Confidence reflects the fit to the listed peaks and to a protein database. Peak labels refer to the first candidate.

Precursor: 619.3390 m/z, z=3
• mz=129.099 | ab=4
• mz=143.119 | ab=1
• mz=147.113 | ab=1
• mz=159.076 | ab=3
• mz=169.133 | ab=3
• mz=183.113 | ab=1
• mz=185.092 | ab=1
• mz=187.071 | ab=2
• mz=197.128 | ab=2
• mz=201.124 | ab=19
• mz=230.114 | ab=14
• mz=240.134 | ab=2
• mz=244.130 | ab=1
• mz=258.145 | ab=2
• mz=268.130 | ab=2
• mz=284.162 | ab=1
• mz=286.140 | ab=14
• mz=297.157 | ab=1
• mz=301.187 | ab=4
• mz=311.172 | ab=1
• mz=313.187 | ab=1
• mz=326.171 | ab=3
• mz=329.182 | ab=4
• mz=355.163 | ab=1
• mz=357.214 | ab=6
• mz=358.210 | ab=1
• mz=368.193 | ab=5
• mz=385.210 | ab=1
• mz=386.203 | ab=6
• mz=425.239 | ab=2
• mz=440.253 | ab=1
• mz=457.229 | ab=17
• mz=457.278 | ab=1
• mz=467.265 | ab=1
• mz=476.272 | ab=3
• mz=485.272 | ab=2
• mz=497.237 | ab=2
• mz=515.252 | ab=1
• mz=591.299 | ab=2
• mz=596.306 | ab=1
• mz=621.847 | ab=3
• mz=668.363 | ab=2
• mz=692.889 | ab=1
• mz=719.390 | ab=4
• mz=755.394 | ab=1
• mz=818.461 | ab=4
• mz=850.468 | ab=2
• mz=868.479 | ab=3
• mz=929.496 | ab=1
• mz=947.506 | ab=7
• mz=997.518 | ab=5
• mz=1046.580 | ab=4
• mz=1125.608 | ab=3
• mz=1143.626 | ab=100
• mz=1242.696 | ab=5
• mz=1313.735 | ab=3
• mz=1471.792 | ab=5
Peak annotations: 147.113 -> y1, 476.272 -> y4, 591.299 -> y5, 719.390 -> y6, 818.461 -> y7, 947.506 -> y8, 1046.580 -> y9, 1143.626 -> y10, 1242.696 -> y11, 621.847 -> y11++, 1313.735 -> y12, 692.889 -> y13++, 1471.792 -> y14, 286.140 -> b3, 385.210 -> b4, 929.496 -> y8-H2O, 1125.608 -> y10-H2O, 268.130 -> b3-H2O, 596.306 -> b7-H2O, 201.124 -> a2, 258.145 -> a3, 357.214 -> a4, 159.076 -> SA internal, 169.133 -> VP-CO internal, 187.071 -> EG internal, 197.128 -> VP internal, 230.114 -> SAA internal, 244.130 -> KD internal, 326.171 -> PVE internal, 329.182 -> VSAA internal, 425.239 -> VPVE internal, 668.363 -> PVEVKD internal
Best candidate: VEGVSAAVPVEVKDSIEK, confident, 99%
Modifications: none
Monoisotopic mass: 1854.9939 Da
Error: +0.7 ppm
Explained intensity: 77%
Cleavages seen: 13 of 17
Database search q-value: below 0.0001
Organism: Sordaria macrospora
Neutral mass: 1854.995 Da
Order taken from the database: V1-G3, S15-E17

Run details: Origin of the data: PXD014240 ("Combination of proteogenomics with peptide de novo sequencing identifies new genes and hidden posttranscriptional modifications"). Organism of origin: Sordaria macrospora. Conditions of this sample: strain: R19027 (wild type); genotype: wild type; genome: PRJNA391581; material: mycelium; time: 7 days; medium: BMM liquid medium; method: trypsin digestion, pH 8. The sample was digested using trypsin.